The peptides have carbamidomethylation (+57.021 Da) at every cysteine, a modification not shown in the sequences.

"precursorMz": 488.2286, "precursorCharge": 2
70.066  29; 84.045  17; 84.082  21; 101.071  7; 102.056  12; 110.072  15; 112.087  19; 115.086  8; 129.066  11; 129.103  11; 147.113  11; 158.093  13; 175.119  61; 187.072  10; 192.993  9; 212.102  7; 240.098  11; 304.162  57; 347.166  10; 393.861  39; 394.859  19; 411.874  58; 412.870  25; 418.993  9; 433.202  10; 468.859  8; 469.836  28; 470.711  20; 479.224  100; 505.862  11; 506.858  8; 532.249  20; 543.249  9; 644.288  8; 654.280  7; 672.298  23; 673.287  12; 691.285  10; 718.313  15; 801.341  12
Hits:
1) QREEEER (0.55)
2) anything else (0.45)
Observed mass: 974.443 Da
Peak assignments: prec-H2O 2+ at 479.22; y1 at 175.12; y2 at 304.16; b5 at 672.30; R-NH3 immonium at 112.09; E-H2O immonium at 84.05; y1-NH3 at 158.09; E immonium at 102.06; b6 at 801.34; y5-H2O at 673.29; y5 at 691.29; y3 at 433.20; b4 at 543.25; b5-H2O at 654.28; a1 at 101.07

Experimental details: The biological material was derived from Homo sapiens. Sample conditions: time: 7 h; method: label-free. The peptides come from proteins digested with trypsin. MS/MS fragmentation: HCD.